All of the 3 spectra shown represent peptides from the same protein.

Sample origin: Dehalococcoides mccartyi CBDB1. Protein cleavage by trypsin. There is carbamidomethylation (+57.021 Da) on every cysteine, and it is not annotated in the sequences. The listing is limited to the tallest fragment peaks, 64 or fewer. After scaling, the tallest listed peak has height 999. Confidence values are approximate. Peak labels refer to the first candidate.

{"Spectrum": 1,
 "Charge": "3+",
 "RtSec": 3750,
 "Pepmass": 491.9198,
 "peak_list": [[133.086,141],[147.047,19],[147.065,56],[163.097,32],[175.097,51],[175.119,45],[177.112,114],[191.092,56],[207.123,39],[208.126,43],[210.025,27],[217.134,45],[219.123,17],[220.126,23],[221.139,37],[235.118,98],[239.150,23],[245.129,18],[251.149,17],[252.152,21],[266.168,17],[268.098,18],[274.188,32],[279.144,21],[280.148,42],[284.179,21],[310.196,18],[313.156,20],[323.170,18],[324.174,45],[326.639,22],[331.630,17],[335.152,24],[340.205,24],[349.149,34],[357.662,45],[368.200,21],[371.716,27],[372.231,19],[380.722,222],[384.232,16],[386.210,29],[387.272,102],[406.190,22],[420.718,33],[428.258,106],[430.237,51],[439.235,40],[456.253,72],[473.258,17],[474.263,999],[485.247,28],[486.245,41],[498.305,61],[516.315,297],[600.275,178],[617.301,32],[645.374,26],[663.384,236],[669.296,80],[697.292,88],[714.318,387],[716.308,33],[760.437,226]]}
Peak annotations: 175.119 = y1 | 217.134 = internal-PF-CO | 239.150 = b2-NH3 | 245.129 = internal-PF | 274.188 = y2 | 349.149 = b6-NH3++ | 357.662 = b6++ | 371.716 = y6-H2O++ | 380.722 = y6++ | 387.272 = y3 | 406.190 = b7++ | 485.247 = b4 | 486.245 = p-NH3+++ | 498.305 = y4-H2O | 516.315 = y4 | 600.275 = b5 | 645.374 = y5-H2O | 663.384 = y5 | 697.292 = b6-NH3 | 714.318 = b6 | 760.437 = y6
Ranking: {"VRDNDNPFELVR": "99%"}

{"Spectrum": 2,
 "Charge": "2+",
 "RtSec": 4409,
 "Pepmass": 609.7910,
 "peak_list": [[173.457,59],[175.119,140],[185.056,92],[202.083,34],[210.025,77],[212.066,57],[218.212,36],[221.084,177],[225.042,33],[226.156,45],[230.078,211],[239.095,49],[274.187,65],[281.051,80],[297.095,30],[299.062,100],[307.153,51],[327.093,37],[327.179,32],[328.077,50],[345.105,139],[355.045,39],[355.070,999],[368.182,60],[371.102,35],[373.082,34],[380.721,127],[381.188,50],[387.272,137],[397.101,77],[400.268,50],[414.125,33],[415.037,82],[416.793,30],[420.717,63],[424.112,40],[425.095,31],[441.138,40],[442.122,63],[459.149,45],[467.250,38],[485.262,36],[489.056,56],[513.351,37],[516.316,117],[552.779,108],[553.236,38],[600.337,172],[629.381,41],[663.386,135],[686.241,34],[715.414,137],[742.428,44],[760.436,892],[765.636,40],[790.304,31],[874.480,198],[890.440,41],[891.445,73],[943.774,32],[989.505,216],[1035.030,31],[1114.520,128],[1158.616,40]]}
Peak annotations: 175.119 = y1 | 202.083 = a2 | 212.066 = b2-H2O | 230.078 = b2 | 274.187 = y2 | 327.093 = b3-H2O | 328.077 = b3-NH3 | 345.105 = b3 | 380.721 = y6++ | 387.272 = y3 | 441.138 = b4-H2O | 442.122 = b4-NH3 | 459.149 = b4 | 516.316 = y4 | 663.386 = y5 | 686.241 = b6-NH3 | 742.428 = y6-H2O | 760.436 = y6 | 874.480 = y7 | 989.505 = y8
Ranking: {"DNDNPFELVR": "99%"}

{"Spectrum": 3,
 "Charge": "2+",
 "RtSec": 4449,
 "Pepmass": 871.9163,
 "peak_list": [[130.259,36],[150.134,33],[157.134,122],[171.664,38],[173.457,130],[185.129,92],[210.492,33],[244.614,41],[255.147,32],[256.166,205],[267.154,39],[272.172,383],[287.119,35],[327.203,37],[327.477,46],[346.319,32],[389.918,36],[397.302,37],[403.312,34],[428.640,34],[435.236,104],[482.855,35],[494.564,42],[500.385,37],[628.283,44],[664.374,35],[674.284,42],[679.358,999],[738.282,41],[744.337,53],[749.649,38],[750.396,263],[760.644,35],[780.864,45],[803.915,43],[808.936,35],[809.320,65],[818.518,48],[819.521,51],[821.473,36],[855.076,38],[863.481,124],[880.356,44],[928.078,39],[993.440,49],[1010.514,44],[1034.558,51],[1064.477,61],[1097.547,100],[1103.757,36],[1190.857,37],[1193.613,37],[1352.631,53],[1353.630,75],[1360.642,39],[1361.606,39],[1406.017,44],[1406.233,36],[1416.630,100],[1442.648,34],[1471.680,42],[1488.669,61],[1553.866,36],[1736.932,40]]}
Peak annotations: 157.134 = a2 | 185.129 = b2 | 255.147 = y2-NH3 | 256.166 = b3 | 272.172 = y2 | 327.203 = b4 | 435.236 = y3 | 628.283 = b7-H2O | 679.358 = y5 | 744.337 = y13++ | 750.396 = y6 | 863.481 = y7 | 880.356 = b9 | 993.440 = b10 | 1010.514 = y8 | 1064.477 = b11 | 1097.547 = y9 | 1352.631 = y12-CH4SO | 1353.630 = y12-CH4SO iso1 | 1416.630 = y12
Ranking: {"ALAAGDM(+15.99)SM(+15.99)LAPFYPR": "99%"}

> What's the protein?
Ni/Fe hydrogenase large subunit (hupL, A0A916KLL3).

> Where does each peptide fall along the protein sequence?
ALAAGDMSMLAPFYPR (143-158), VRDNDNPFELVR (486-497), DNDNPFELVR (488-497).

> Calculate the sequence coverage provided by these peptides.
28 of 526 residues; coverage 5%.